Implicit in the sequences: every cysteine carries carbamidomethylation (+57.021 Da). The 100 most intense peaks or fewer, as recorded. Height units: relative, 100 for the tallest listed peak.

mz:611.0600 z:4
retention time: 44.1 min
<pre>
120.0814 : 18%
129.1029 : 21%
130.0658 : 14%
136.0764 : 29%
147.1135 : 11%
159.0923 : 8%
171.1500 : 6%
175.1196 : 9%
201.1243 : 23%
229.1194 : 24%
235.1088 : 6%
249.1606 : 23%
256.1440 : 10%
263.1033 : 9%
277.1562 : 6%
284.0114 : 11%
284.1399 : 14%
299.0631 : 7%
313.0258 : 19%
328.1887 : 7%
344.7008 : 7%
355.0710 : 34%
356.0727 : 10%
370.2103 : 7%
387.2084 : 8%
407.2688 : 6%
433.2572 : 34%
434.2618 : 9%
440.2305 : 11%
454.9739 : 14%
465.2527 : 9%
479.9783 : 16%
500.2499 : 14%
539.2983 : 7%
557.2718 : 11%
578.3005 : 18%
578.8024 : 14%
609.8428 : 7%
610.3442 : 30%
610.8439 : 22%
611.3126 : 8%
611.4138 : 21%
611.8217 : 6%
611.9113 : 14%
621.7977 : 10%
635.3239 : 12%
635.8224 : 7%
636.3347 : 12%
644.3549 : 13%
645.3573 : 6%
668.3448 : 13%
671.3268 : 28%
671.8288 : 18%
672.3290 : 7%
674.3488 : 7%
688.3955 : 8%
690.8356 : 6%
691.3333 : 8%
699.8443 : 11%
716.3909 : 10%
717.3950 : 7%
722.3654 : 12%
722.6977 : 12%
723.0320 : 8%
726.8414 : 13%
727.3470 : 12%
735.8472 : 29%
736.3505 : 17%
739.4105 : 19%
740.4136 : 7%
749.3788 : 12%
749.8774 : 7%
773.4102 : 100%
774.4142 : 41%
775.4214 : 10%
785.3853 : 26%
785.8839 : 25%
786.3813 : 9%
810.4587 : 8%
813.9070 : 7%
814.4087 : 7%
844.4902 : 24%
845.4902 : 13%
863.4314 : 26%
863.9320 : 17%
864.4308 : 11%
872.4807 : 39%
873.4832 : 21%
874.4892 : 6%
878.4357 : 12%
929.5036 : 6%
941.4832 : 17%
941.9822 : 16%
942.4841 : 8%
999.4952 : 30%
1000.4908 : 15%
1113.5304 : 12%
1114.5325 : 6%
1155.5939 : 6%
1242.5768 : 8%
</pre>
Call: RLYPWGVVEVENPEHNDFLK (98%)
PTMs: none
Bonds covered: 12 of 19
Observed mass: 2440.211 Da
Stretches of unproven order: R1-Y3, P4-W5, P13-H15, N16-D17, F18-L19
Explained peaks:
147.11 → y1
407.27 → y3
636.33 → y5
999.50 → y8
500.25 → y8^2+
1113.53 → y9
557.27 → y9^2+
1242.58 → y10
621.80 → y10^2+
671.33 → y11^2+
735.85 → y12^2+
785.39 → y13^2+
863.43 → y15^2+
433.26 → b3
716.39 → b5
773.41 → b6
387.21 → b6^2+
872.48 → b7
129.10 → y1-H2O
726.84 → y12-H2O^2+
688.40 → a5
844.49 → a7
201.12 → int(VE-CO)
229.12 → int(VE)
235.11 → int(DF-CO)
249.16 → int(LY-CO)
256.14 → int(PW-CO)
263.10 → int(DF)
277.16 → int(LY)
284.14 → int(PW)
328.19 → int(VVE)
440.23 → int(PWGV)
539.30 → int(PWGVV)
668.34 → int(PWGVVE)
120.08 → imm F
136.08 → imm Y
159.09 → imm W
434.26 → b3 isotope
671.83 → y11^2+ isotope
672.33 → y11^2+ 2nd isotope
717.40 → b5 isotope
727.35 → y12-H2O^2+ isotope
736.35 → y12^2+ isotope
774.41 → b6 isotope
775.42 → b6 2nd isotope
785.88 → y13^2+ isotope
786.38 → y13^2+ 2nd isotope
845.49 → a7 isotope
863.93 → y15^2+ isotope
864.43 → y15^2+ 2nd isotope
873.48 → b7 isotope
874.49 → b7 2nd isotope
1000.49 → y8 isotope
1114.53 → y9 isotope

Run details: Species of origin: Homo sapiens. Peptides were fragmented with HCD.